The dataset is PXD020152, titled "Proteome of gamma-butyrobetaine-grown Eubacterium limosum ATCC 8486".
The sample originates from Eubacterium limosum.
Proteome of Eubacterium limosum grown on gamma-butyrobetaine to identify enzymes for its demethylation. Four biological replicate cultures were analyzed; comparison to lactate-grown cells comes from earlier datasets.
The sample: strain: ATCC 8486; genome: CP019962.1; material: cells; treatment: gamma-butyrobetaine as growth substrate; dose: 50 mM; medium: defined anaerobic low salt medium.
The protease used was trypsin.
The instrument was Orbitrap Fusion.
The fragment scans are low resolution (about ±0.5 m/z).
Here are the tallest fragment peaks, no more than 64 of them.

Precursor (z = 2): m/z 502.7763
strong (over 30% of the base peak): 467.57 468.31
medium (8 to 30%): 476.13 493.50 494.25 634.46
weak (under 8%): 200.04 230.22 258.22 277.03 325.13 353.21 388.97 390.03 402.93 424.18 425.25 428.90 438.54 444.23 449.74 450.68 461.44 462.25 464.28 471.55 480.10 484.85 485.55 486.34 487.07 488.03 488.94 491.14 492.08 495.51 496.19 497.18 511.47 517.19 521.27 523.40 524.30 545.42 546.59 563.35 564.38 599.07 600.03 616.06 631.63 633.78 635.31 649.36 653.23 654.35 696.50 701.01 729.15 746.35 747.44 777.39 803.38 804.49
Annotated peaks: 230.22 [a3]; 353.21 [b4-H2O]; 424.18 [b5-H2O]; 425.25 [b5-H2O iso1]; 464.28 [y4]; 493.50 [prec-H2O^2]; 523.40 [b6-H2O]; 524.30 [b6-H2O iso1]; 545.42 [y5-H2O]; 563.35 [y5]; 564.38 [y5 iso1]; 634.46 [y6]; 635.31 [y6 iso1]
Best hit: EAGLAVMVSK (99%)
Molecular formula: C43H77N11O14S
Theoretical neutral mass: 1003.5372 Da
Bond coverage: 3 of 9
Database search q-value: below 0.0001
Precursor neutral mass: 1003.538 Da
Residues the ladder does not order: E1-L4, M7-K10